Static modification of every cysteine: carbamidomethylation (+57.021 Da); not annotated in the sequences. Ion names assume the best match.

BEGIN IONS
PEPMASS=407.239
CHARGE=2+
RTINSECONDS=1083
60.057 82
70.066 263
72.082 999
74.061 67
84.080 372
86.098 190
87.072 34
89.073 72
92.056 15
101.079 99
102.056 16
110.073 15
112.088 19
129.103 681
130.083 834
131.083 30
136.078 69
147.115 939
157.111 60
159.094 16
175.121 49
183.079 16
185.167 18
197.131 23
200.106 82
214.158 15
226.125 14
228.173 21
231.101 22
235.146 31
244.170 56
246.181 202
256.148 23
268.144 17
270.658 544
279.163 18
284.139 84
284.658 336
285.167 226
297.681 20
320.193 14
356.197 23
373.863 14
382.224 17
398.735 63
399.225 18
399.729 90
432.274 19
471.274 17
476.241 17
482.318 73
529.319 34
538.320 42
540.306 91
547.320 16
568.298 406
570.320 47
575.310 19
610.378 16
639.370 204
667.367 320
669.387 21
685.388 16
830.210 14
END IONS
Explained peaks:
147.115 y1
246.181 y2
568.298 b5
667.367 b6
129.103 y1-H2O
471.274 y4-NH3
197.131 a2
540.306 a5
639.370 a6
72.082 imm V
74.061 imm T
84.080 imm K-NH3
86.098 imm L/I
102.056 imm E
ID: [-17.0265]-QITELVK
ID confidence: medium

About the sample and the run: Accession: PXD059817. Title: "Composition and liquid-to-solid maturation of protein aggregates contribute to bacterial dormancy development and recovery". The biological source of the sample is Escherichia coli. Sample conditions: material: cells; extract: insoluble protein aggregates (detergent-washed pellet). Proteins were digested with trypsin. MS used: Q Exactive HF.